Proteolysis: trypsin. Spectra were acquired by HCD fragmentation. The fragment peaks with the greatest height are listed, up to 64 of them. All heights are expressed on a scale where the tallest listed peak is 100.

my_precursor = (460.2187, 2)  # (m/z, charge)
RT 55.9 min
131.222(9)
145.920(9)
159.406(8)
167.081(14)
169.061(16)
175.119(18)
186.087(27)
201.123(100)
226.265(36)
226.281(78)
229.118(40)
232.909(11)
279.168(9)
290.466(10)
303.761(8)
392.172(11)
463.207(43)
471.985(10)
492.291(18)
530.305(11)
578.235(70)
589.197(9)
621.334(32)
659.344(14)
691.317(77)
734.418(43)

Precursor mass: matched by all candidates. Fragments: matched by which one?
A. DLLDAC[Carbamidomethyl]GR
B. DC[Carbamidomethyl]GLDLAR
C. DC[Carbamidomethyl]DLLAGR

Answer: A
Counting the matched b and y ions gives 6 for A, 1 for B and 1 for C.

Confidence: secure
Peak identities: 201.123 [a2]; 691.317 [y6]; 578.235 [y5]; 463.207 [y4]; 229.118 [b2]; 175.119 [y1]; 392.172 [y3]